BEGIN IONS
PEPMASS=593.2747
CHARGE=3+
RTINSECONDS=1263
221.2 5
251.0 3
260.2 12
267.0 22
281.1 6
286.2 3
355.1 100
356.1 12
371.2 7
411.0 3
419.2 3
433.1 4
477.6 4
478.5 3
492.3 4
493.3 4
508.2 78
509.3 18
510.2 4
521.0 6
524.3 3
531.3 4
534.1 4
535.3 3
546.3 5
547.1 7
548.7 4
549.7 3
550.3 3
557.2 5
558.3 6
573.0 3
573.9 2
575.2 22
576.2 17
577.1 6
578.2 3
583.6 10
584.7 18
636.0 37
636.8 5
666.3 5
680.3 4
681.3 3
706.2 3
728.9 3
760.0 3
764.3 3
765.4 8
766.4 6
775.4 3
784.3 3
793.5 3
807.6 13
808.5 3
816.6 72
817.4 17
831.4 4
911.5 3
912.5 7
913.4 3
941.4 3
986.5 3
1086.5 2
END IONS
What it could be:
  NSKHEELM(+15.99)LGDPC(+47.98)LK (prob. 90%)
Precursor mass error: +0.0 ppm
Explained intensity: 38%
Bond coverage: 5 of 14
Measured neutral mass: 1776.802 Da
Residues whose order the peaks leave open: N1-M8, G10-D11, P12-C13
Identified fragments:
y2 +LK: 260.2
y4 +PC(+47.98): 508.2
y6 +GD: 680.3
y7 +L: 793.5
b8^2: 493.3
b11^2 +LGD: 636.0
b13^2 +PC(+47.98): 760.0
b14^2 +L: 816.6
b14-H2O^2: 807.6
y4 isotope: 509.3

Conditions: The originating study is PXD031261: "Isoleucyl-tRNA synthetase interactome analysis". Biological source: Homo sapiens. Conditions of this sample: strain: HEK293T; material: cells; extract: anti-Flag affinity purification eluate, in-gel tryptic digest. The protease used was trypsin. Mass spectrometer Orbitrap Fusion Lumos, fragmentation CID. The fragment scans are low resolution (about ±0.5 m/z).